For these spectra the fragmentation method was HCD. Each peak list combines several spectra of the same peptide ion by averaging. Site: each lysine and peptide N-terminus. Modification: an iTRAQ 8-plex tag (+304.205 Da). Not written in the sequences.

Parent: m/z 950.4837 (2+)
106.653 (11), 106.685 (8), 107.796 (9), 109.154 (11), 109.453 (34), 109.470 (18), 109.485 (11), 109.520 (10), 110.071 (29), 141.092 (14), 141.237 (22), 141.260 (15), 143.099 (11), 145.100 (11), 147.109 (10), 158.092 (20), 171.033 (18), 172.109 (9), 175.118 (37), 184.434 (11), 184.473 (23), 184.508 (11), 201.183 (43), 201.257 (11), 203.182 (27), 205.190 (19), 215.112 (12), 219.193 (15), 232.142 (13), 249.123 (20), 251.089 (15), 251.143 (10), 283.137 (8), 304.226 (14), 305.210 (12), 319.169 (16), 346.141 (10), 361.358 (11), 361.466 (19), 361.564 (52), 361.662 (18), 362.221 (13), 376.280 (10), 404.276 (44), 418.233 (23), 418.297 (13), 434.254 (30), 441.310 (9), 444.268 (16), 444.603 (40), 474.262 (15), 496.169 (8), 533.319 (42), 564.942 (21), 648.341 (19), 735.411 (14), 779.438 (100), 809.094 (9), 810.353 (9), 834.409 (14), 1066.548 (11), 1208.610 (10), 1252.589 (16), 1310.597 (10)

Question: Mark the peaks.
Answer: y1-NH3 at 158.092 | y1 at 175.118 | y2-NH3 at 215.112 | y2 at 232.142 | intact tag at 305.210 | y3 at 319.169 | a1 at 376.280 | b1 at 404.276 | y4 at 418.233 | b2 at 533.319 | b3 at 648.341 | y7 at 779.438 | b5 at 834.409 | y10 at 1066.548 | y12 at 1252.589

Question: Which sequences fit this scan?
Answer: VEDGETADTFIVSGR, very strong, 99%

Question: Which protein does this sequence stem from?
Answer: Putative elongation factor TypA-like SVR3, chloroplastic (SVR3, F4K410), residues 424 to 438.

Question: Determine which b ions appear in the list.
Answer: b1, b2, b3 and b5.